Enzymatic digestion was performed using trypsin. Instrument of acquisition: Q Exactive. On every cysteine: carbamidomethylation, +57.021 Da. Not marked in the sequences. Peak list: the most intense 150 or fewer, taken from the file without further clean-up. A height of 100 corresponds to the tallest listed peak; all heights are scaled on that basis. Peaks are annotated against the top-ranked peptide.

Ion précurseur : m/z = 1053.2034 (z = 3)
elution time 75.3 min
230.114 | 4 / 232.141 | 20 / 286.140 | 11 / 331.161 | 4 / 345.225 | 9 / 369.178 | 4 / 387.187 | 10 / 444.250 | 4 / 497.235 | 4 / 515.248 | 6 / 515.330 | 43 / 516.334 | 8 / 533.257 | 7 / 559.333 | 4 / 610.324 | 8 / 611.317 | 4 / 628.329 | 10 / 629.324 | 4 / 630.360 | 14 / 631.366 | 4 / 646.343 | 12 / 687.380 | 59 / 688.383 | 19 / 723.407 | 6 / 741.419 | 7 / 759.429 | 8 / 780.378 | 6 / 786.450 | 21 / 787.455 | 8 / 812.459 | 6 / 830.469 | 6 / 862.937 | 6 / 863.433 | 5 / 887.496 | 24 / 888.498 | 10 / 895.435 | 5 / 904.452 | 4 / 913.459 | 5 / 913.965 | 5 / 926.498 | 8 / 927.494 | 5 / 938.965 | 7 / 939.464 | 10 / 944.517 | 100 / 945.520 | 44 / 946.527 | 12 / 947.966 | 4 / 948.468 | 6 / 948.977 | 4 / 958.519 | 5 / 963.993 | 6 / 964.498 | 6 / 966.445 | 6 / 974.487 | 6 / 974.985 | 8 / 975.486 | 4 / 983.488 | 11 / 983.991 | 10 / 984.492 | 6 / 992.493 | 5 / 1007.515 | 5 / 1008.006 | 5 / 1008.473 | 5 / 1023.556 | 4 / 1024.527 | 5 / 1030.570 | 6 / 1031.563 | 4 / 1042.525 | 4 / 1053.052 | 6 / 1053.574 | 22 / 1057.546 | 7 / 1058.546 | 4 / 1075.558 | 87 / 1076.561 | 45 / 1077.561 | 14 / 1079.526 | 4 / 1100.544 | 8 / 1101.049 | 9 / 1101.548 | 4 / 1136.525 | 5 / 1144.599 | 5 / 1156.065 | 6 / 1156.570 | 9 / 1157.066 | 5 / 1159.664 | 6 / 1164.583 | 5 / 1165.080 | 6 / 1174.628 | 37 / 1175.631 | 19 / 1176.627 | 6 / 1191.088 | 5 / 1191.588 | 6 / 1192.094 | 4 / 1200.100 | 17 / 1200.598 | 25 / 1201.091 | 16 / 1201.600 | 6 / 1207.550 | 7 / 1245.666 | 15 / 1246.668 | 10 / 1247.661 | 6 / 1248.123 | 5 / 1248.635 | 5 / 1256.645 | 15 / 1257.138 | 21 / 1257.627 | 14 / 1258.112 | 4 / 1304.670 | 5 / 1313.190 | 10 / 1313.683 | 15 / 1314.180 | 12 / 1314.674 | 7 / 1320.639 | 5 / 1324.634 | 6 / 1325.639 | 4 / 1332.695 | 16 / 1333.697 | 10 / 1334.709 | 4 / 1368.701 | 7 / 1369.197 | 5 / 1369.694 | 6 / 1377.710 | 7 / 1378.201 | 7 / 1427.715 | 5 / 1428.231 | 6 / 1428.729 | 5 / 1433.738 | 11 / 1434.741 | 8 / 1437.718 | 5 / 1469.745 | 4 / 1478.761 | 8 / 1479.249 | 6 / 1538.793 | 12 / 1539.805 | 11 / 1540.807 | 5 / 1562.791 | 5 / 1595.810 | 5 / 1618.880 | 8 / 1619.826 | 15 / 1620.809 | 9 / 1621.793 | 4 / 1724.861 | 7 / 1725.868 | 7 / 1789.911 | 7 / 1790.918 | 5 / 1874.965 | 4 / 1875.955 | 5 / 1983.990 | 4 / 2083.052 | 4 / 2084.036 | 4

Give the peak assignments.
  232.141 y2
  345.225 y3
  515.330 y5
  630.360 y6
  687.380 y7
  786.450 y8
  887.496 y9
  444.250 y9 2+
  944.517 y10
  1075.558 y11
  1174.628 y12
  1245.666 y13
  1332.695 y14
  1433.738 y15
  1562.791 y16
  1619.826 y17
  1789.911 y19
  963.993 y20 2+
  1007.515 y21 2+
  1100.544 y22 2+
  1164.583 y23 2+
  1200.100 y24 2+
  1256.645 y25 2+
  1313.190 y26 2+
  1427.715 y28 2+
  533.257 b5
  646.343 b6
  759.429 b7
  830.469 b8
  958.519 b9
  1144.599 b10
  1368.701 b12
  1538.793 b14
  1595.810 b15
  1724.861 b16
  862.937 b16 2+
  913.459 b17 2+
  1983.990 b19
  992.493 b19 2+
  2083.052 b20
  926.498 y10-H2O
  1057.546 y11-H2O
  1156.065 y23-NH3 2+
  1191.088 y24-H2O 2+
  1248.123 y25-NH3 2+
  1304.670 y26-NH3 2+
  1469.745 y29-NH3 2+
  286.140 b3-H2O
  387.187 b4-H2O
  515.248 b5-H2O
  628.329 b6-H2O
  629.324 b6-NH3
  741.419 b7-H2O
  812.459 b8-H2O
  904.452 b17-H2O 2+
  947.966 b18-H2O 2+
  948.468 b18-NH3 2+
  983.488 b19-H2O 2+
  230.114 int(TQ)
  331.161 int(TTQ)
  516.334 y5 isotope
  631.366 y6 isotope
  688.383 y7 isotope
  787.455 y8 isotope
  863.433 b16 2+ isotope
  888.498 y9 isotope
  913.965 b17 2+ isotope
  927.494 y10-H2O isotope
  945.520 y10 isotope
  946.527 y10 2nd isotope
  948.977 b18-NH3 2+ isotope
  964.498 y20 2+ isotope
  983.991 b19-H2O 2+ isotope
  984.492 b19-H2O 2+ 2nd isotope
  1008.006 y21 2+ isotope
  1058.546 y11-H2O isotope
  1076.561 y11 isotope
  1077.561 y11 2nd isotope
  1101.049 y22 2+ isotope
  1101.548 y22 2+ 2nd isotope
  1156.570 y23-NH3 2+ isotope
  1157.066 y23-NH3 2+ 2nd isotope
  1165.080 y23 2+ isotope
  1175.631 y12 isotope
  1176.627 y12 2nd isotope
  1191.588 y24-H2O 2+ isotope
  1192.094 y24-H2O 2+ 2nd isotope
  1200.598 y24 2+ isotope
  1201.091 y24 2+ 2nd isotope
  1201.600 y24 2+ 3rd isotope
  1246.668 y13 isotope
  1247.661 y13 2nd isotope
  1248.635 y25-NH3 2+ isotope
  1257.138 y25 2+ isotope
  1257.627 y25 2+ 2nd isotope
  1258.112 y25 2+ 3rd isotope
  1313.683 y26 2+ isotope
  1314.180 y26 2+ 2nd isotope
  1314.674 y26 2+ 3rd isotope
  1333.697 y14 isotope
  1334.709 y14 2nd isotope
  1369.694 b12 isotope
  1428.231 y28 2+ isotope
  1428.729 y28 2+ 2nd isotope
  1434.741 y15 isotope
  1539.805 b14 isotope
  1540.807 b14 2nd isotope
  1620.809 y17 isotope
  1621.793 y17 2nd isotope
  1725.868 b16 isotope
  1790.918 y19 isotope
  2084.036 b20 isotope

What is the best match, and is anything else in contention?
* TTTTQLLAQWSHGLGETSAVMGTVGN[Deamidated]GLLGR: 0.99

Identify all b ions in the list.
b5, b6, b7, b8, b9, b10, b12, b14, b15, b16, b17, b19 and b20.

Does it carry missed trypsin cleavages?
No missed sites.